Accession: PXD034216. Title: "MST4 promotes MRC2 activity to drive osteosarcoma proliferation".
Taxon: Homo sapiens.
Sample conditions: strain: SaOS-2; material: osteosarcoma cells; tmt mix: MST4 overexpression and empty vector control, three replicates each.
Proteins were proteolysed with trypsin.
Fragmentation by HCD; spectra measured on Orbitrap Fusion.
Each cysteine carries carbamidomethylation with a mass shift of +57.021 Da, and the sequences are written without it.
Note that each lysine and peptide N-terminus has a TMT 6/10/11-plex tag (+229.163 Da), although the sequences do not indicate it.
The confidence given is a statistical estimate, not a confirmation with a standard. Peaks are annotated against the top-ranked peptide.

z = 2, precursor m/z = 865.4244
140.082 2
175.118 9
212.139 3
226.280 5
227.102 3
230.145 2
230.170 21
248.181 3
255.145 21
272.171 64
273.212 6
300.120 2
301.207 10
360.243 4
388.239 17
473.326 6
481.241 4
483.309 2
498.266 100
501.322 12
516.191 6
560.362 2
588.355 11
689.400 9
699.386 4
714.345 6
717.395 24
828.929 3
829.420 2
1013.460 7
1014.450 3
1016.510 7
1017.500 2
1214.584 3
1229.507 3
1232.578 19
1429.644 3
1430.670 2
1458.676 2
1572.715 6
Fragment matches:
* 175.118 = y1 +R
* 272.171 = y2 +P
* 498.266 = y4 +PE
* 714.345 = y6 +TD
* 1013.460 = y9 +PSD
* 1429.644 = y13
* 301.207 = b1 +A
* 388.239 = b2 +S
* 501.322 = b3 +I
* 588.355 = b4 +S
* 717.395 = b5 +E
* 1016.510 = b8 +PSD
* 1232.578 = b10 +TD
* 1458.676 = b12 +PE
* 255.145 = y2-NH3
* 481.241 = y4-NH3
* 483.309 = b3-H2O
* 699.386 = b5-H2O
* 1214.584 = b10-H2O
* 273.212 = a1
* 360.243 = a2
* 473.326 = a3
* 560.362 = a4
* 689.400 = a5
* 227.102 = int EP
* 300.120 = int PSD
* 516.191 = int PSDTD
* 230.170 = tag ion
Best candidate: ASISEPSDTDPEPR - 0.99
Modifications: only the fixed ones
Formula: C69[13C]4H117N18[15N]O29
Calculated mass: 1728.8369 Da
Share of listed intensity explained: 92%
Species: Homo sapiens
Measured neutral mass: 1728.834 Da